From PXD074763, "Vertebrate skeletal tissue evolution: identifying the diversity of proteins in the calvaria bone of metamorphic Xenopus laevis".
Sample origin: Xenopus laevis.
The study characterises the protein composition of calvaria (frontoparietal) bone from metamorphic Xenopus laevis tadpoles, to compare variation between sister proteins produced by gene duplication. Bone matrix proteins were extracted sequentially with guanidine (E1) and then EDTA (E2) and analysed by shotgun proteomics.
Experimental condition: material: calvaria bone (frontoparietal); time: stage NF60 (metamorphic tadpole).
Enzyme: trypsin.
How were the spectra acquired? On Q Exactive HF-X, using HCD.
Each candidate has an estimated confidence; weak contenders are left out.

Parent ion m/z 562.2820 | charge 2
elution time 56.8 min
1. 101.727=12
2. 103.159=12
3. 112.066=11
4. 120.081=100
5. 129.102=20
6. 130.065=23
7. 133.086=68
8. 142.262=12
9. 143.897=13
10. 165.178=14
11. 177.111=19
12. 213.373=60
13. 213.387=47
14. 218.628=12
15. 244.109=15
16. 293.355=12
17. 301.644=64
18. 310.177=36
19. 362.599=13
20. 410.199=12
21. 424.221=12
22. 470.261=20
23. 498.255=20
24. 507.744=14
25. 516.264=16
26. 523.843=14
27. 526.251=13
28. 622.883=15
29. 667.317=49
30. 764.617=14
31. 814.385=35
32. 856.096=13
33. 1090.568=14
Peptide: (-17.03)-QVVFGWNYK
P(correct): 0.95
PTMs: cyclisation to pyroglutamate on the N-terminus
Formula: C56H74N12O13
Precursor error: -0.3 ppm
Share of listed intensity explained: 33%
Backbone bonds with an ion: 4 of 8
Taxon: Xenopus laevis
Precursor neutral mass: 1122.549 Da
Order not shown by the fragments: Q1-V3, G5-W6, Y8-K9
Fragment assignments: 424.221 y3, 667.317 y5, 310.177 b3, 814.385 b7, 129.102 y1-H2O, 498.255 y8-NH3 2+, 120.081 immonium F